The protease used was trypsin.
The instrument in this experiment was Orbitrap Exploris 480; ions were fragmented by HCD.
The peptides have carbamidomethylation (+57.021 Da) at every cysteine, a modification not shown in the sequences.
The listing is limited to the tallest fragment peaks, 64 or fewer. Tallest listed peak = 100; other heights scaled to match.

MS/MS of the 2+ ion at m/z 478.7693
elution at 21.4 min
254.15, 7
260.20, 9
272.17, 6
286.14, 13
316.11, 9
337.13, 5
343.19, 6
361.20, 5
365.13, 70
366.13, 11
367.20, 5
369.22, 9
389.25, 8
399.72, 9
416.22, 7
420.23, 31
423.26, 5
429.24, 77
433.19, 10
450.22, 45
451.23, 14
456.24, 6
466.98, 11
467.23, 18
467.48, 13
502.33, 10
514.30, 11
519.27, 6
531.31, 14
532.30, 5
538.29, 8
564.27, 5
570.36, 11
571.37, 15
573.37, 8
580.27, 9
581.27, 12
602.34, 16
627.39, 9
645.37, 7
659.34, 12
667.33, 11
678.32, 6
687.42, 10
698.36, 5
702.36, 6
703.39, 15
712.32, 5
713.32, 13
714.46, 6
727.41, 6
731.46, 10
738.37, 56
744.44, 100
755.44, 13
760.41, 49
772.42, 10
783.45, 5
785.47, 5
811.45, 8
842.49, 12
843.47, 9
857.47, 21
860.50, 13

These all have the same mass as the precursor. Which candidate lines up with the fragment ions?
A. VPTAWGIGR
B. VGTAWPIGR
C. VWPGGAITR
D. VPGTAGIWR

Option D: VPGTAGIWR.

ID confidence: confident, 99%
Fragment annotation:
  254.15 b3
  343.19 y6-H2O^2+
  361.20 y2
  420.23 y8-H2O^2+
  429.24 y8^2+
  531.31 y4
  602.34 y5
  703.39 y6
  760.41 y7
  857.47 y8
Probable co-eluting peptide: AFAEDYLK (2+, m/z 478.74): y2 260.20, y3 423.26, y4 538.29, y5 667.33, y6 738.37